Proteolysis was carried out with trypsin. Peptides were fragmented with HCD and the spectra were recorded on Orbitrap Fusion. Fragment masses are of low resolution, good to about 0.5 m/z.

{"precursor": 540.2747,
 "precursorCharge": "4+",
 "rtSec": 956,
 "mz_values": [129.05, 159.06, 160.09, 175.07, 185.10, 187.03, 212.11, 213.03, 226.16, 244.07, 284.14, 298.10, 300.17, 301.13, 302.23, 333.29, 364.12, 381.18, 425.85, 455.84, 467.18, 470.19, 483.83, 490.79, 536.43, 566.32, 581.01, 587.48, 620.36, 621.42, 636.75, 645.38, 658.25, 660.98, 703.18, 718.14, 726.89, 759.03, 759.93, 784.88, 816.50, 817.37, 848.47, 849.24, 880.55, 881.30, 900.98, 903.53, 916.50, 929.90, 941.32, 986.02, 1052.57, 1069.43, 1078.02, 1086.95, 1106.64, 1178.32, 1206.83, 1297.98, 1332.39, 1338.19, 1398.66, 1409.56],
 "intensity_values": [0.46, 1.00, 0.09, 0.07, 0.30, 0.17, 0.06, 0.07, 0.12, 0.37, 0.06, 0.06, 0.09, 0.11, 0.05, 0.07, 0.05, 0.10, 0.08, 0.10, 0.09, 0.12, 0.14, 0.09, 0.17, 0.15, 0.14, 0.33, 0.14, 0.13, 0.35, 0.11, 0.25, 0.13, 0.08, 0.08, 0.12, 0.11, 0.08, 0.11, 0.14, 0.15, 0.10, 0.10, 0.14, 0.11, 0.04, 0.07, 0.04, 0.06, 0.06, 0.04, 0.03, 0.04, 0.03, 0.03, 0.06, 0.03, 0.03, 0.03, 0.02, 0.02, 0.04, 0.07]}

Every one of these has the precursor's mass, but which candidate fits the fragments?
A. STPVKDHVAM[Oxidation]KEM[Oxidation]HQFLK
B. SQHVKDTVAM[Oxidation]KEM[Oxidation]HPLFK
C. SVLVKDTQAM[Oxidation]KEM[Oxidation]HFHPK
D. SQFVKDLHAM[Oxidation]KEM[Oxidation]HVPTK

C (SVLVKDTQAM[Oxidation]KEM[Oxidation]HFHPK).

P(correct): 0.99
Marked peaks: 129.05 y1-H2O, 159.06 a2, 187.03 b2, 226.16 y2-H2O, 244.07 y2, 300.17 b3, 333.29 y5^2, 364.12 y3-NH3, 381.18 y3, 587.48 y14^3, 620.36 y15^3, 658.25 y16^3, 759.03 y12^2, 816.50 y13^2, 880.55 y14^2 or b15-H2O^2, 929.90 y15^2, 941.32 y7, 1052.57 y8-NH3, 1069.43 y8, 1398.66 y11-NH3